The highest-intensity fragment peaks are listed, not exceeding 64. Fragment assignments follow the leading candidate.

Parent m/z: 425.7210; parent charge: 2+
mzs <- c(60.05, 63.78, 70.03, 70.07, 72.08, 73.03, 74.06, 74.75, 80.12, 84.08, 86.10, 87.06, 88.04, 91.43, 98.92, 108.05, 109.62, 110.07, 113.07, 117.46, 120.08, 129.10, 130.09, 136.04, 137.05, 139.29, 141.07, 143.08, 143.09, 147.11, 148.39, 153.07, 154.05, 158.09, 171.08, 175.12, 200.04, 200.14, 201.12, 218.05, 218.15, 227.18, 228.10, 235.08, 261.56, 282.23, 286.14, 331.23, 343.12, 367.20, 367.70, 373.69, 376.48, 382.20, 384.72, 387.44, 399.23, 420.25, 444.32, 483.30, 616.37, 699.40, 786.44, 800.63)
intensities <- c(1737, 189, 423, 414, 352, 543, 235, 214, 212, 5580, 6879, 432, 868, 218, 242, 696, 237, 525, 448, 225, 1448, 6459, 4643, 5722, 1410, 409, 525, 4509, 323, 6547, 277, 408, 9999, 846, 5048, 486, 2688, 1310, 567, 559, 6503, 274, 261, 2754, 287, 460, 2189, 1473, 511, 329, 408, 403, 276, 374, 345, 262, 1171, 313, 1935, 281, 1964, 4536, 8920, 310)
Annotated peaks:
ion	m/z
y1	147.11
y2	218.15
y3	331.23
y4	444.32
y6	616.37
y7++	382.20
b2	235.08
y1-H2O	129.10
y1-NH3	130.09
y2-H2O	200.14
y2-NH3	201.12
y7-CH4SO	699.40
y7-NH3++	373.69
b2-CH4SO	171.08
b3-CH4SO	228.10
b4-CH4SO	343.12
a1	60.05
int GDL	286.14
int GDLL	399.23
K-NH3 immonium	84.08
L/I immonium	86.10
D immonium	88.04
Proposed peptide: SM[Oxidation]GDLLAK (very high)
Modified residues: oxidation on M2 | Calculated monoisotopic mass: 849.4266 Da | Error: +1.0 ppm | Bonds covered: 6 of 7 | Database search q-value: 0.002 | Precursor neutral mass: 849.427 Da

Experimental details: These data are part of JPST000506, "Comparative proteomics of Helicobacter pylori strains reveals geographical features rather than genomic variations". Cleaved with trypsin.